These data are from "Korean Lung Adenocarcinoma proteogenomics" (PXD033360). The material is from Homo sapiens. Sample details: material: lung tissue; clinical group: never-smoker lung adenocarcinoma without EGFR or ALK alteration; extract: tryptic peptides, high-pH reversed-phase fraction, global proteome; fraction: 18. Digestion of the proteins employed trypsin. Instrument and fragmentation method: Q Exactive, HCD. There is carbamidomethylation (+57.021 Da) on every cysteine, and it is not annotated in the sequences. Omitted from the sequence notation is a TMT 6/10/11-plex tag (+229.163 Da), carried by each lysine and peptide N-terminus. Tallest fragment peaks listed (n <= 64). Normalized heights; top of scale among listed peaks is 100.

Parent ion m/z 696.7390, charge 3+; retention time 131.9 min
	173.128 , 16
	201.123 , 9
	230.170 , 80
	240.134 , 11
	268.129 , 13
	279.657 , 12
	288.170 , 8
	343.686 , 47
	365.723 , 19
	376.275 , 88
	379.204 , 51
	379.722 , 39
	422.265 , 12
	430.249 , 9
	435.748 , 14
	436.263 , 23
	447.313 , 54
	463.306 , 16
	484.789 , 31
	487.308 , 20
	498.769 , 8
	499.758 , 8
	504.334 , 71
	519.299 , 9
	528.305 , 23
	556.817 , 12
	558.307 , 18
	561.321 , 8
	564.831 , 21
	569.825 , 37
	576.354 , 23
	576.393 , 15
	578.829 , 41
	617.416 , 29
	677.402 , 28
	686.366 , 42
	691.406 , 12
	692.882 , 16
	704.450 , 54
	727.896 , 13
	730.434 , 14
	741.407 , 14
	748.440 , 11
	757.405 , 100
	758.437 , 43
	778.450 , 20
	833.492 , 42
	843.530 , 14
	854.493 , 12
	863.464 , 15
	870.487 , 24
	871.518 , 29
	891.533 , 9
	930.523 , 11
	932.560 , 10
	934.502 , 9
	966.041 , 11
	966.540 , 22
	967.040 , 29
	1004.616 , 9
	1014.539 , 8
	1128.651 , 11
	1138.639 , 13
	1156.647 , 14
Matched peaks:
376.28 y1
504.33 y2
617.42 y3
704.45 y4
833.49 y5
932.56 y6
758.44 b5
379.72 b5++
871.52 b6
436.26 b6++
484.79 b7++
528.31 b8++
1156.65 b9
578.83 b9++
692.88 b11++
487.31 y2-NH3
741.41 b5-NH3
854.49 b6-NH3
519.30 b8-H2O++
1138.64 b9-H2O
569.83 b9-H2O++
1128.65 a9
173.13 internal-TV-CO
201.12 internal-TV
230.17 intact tag
Sequence: RSVGELPSTVESLQK
ID confidence: firm
Next best: none
Mods: only the fixed ones; Theoretical neutral mass: 2087.1992 Da; Mass error: -1.9 ppm; Explained intensity: 50%; Cleavages seen: 10 of 14; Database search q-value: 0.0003; Species: Homo sapiens; Neutral mass: 2087.195 Da
Looks chimeric with: EAQQALGSAAADATEAK/3 at m/z 697.38, with b2 430.25, y2 447.31, b3 558.31, y3 576.35, y4 677.40, b4 686.37, y5 748.44, b5 757.41, y6 863.46, b6 870.49, y7 934.50, b8 1014.54